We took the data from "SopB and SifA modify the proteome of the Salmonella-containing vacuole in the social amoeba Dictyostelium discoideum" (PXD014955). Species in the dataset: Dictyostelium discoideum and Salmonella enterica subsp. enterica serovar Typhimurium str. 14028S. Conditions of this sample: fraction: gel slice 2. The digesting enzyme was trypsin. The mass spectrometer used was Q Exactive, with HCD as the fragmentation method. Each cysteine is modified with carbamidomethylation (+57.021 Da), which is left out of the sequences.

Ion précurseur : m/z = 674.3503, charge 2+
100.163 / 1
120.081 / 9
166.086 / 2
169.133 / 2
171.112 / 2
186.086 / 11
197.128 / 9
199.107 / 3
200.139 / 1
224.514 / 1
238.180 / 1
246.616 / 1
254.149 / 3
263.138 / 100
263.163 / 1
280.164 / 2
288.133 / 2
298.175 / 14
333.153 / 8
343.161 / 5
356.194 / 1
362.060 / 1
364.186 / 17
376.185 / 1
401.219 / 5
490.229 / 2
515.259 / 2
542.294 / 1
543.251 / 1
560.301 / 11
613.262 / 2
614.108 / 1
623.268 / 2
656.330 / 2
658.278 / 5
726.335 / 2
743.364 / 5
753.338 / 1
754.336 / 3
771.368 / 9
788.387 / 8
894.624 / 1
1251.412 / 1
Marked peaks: y1 (166.09) | y2 (263.14) | y3 (364.19) | y5 (560.30) | b2 (186.09) | b3 (333.15) | b7 (788.39) | y5-H2O (542.29) | b5-H2O (543.25) | b6-NH3 (658.28) | b7-NH3 (771.37) | internal-PV-CO (169.13) | internal-TP-CO (171.11) | internal-PV (197.13) | internal-TP (199.11) | internal-PVT-H2O (280.16) | internal-PVT (298.18) | internal-LDN (343.16) | internal-FLD (376.19) | internal-NFLD (490.23) | imm. F (120.08)
Leading candidate: ANFLDNIPVTPF (confident)
Modified residues: none
Bond coverage: 6 of 11
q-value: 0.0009
Protein match: Uncharacterized protein (DDB_G0273247, Q557C7)
Location: 780-791
Organism: Dictyostelium discoideum
Neutral mass: 1346.686 Da
Termini: one end was not made by the enzyme